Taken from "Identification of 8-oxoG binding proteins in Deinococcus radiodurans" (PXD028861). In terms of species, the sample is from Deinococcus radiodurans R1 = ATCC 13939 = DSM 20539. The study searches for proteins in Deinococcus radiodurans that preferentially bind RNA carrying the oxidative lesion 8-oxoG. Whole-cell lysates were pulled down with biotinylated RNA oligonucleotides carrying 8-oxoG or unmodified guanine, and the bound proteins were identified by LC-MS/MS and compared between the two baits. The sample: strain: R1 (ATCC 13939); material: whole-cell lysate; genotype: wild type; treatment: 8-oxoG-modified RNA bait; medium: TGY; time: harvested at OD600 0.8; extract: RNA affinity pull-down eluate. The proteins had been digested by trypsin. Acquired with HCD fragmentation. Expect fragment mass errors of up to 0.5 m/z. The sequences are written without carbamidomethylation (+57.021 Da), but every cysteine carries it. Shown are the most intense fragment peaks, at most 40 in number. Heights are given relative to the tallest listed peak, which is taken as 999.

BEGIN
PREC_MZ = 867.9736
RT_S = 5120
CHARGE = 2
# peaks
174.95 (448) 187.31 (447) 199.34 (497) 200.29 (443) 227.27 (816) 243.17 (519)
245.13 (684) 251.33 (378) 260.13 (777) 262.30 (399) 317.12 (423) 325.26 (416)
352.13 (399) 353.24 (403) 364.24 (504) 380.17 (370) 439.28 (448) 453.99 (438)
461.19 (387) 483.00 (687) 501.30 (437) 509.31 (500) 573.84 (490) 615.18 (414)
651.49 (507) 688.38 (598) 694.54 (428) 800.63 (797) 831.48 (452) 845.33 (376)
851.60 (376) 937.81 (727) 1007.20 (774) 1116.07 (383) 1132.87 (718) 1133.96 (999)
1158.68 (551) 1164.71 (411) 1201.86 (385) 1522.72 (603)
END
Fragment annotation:
y1 +R 174.95
y4 +NVL 501.30
y7 +DIA 800.63
y8 +H 937.81
b2 +IL 227.27
b4 +VI 439.28
a2 199.34
Best match: ILVIEDDHDIANVLR
Est. probability: 90%
Modifications: none
Molecular formula: C76H127N21O25
Intensity explained: 20%
From protein: DNA-binding response regulator (DR_2418, Q9RRR8)
Protein positions: 6-20
Organism: Deinococcus radiodurans